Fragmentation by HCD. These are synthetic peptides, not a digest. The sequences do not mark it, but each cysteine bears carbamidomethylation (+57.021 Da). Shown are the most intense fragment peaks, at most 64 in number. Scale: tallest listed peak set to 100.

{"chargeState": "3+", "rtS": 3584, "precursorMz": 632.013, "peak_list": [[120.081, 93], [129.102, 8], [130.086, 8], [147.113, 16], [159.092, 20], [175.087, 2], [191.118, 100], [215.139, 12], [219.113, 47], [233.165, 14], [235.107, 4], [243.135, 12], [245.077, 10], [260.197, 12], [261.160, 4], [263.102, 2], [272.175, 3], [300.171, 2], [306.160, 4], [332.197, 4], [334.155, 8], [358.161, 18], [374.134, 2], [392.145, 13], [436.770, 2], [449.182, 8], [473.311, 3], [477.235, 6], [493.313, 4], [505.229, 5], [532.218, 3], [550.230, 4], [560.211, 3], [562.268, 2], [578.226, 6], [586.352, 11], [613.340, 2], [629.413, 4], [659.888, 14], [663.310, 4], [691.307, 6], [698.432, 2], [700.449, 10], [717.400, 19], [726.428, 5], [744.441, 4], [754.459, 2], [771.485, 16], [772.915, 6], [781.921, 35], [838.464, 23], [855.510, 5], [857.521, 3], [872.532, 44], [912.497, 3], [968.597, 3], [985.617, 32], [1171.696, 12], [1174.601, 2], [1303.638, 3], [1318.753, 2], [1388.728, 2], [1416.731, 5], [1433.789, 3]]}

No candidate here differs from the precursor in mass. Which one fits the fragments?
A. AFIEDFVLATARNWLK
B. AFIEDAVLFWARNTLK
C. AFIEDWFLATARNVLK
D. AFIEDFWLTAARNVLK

Option D: AFIEDFWLTAARNVLK. Match counts for b and y ions: 12 for A, 10 for B, 17 for C and 20 for D.

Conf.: 0.99
Fragment matches:
120.08 immonium F
129.10 y1-H2O
130.09 y1-NH3
147.11 y1
159.09 immonium W
191.12 a2
215.14 int LT
219.11 b2
233.17 int FI-CO
235.11 int DF-CO
243.14 int IE
245.08 int ED
260.20 y2
261.16 int FI
263.10 int DF
272.18 int WL-CO
300.17 int WL
306.16 int FW-CO
332.20 b3
334.16 int FW
358.16 int IED
374.13 int EDF-H2O
392.15 int EDF
436.77 y8(2+)
449.18 int DFW
473.31 y4
493.31 y9(2+)
505.23 int FIED
562.27 int DFWL
578.23 int EDFW
586.35 y10(2+)
629.41 y5
659.89 y11(2+)
700.45 y6
717.40 y12(2+)
754.46 y7-NH3
771.49 y7
772.92 y13-H2O(2+)
781.92 y13(2+)
838.46 y14(2+)
855.51 y8-NH3
872.53 y8
968.60 y9-NH3
985.62 y9
1171.70 y10
1318.75 y11
1433.79 y12